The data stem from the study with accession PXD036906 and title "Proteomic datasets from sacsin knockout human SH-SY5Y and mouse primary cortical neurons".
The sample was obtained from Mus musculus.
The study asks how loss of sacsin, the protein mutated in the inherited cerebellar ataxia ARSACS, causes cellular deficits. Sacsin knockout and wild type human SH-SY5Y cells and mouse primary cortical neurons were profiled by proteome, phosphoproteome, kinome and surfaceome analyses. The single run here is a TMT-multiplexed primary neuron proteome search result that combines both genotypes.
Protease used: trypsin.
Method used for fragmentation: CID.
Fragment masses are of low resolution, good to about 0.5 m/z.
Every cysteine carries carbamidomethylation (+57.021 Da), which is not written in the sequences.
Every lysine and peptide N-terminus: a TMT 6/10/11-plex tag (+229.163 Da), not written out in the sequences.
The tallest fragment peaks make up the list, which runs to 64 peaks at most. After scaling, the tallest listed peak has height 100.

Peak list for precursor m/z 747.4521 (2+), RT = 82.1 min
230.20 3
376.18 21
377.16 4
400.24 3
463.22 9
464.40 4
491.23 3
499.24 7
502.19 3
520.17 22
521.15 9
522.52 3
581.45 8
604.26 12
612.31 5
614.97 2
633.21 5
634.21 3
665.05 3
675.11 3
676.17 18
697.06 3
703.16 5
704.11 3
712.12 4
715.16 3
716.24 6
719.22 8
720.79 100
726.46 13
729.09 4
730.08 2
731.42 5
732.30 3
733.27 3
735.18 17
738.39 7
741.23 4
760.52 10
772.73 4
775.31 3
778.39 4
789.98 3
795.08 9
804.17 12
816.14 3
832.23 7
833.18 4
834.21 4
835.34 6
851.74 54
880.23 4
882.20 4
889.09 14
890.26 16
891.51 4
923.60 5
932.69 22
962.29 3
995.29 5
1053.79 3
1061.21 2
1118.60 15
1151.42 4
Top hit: LGVLYDLDK
ID confidence: 90%
Runners-up: n/a
PTMs: only the fixed ones; Molecular formula: C64[13C]8H118N12[15N]2O19; Mass error: -0.7 ppm; Explained intensity: 15%; Bonds covered: 7 of 8; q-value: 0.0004; From protein: Rho family-interacting cell polarization regulator 2 (Ripor2, Q80U16); Location: 137-145; Taxon: Mus musculus; Precursor neutral mass: 1492.890 Da; Stretches of unproven order: L1-G2
What each peak is: {"y1": 376.18, "y1 M+1": 377.16, "b2": 400.24, "y2": 491.23, "b3": 499.24, "y3": 604.26, "b4": 612.31, "y4": 719.22, "precursor-H2O^2": 738.39, "b5": 775.31, "b8": 1118.60}